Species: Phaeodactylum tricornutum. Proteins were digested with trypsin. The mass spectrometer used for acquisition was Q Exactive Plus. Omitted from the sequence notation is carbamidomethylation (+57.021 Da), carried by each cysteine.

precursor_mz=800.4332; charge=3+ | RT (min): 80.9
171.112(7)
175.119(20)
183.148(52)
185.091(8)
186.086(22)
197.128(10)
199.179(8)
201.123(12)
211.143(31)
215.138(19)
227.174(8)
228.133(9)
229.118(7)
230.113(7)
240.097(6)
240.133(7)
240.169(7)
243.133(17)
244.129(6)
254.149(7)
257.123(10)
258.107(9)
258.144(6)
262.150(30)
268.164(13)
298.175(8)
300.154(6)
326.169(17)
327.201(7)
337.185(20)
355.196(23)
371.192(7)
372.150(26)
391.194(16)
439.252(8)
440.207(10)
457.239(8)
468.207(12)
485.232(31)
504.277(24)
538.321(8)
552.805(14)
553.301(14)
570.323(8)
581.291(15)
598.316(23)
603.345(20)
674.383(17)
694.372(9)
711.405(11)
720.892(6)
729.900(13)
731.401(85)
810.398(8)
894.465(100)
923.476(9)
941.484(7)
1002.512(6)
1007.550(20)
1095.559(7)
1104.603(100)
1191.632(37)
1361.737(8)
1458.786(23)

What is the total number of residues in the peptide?
Its length is 23 residues.

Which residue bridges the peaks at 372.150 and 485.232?
Gap of 113.082 observed, consistent with residue mass 113.084 for leucine or isoleucine (L/I).

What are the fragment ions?
171.11: internal-GL
175.12: y1
183.15: internal-PI-CO
185.09: internal-SP
186.09: b2
197.13: internal-LT-H2O
199.18: internal-LI-CO
201.12: internal-LS
211.14: internal-PI
215.14: internal-LT
227.17: internal-LI
228.13: internal-GAV
229.12: internal-DL
240.10: b3-NH3
240.13: internal-GLS-H2O
243.13: internal-LE
244.13: y4-NH3(2+)
257.12: b3
258.11: internal-AAD
258.14: internal-GLS
262.15: y2
268.16: internal-PGL
298.18: internal-LSP
300.15: internal-ADL
355.20: internal-PGLS
371.19: internal-AADL
372.15: b4
391.19: y3
457.24: a5
468.21: b5-NH3
485.23: b5
504.28: y4
552.81: y10(2+)
570.32: a6
581.29: b6-NH3
598.32: b6
603.35: y5
674.38: y6
694.37: b7-NH3
711.41: b7
720.89: y14-H2O(2+)
729.90: y14(2+)
731.40: y7
894.47: y8
923.48: b9-H2O
941.48: b9
1007.55: y9
1095.56: b11
1104.60: y10
1191.63: y11
1361.74: y13
1458.79: y14

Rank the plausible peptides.
NAADLILTEPGLSPIYGAVLESR - high, 99%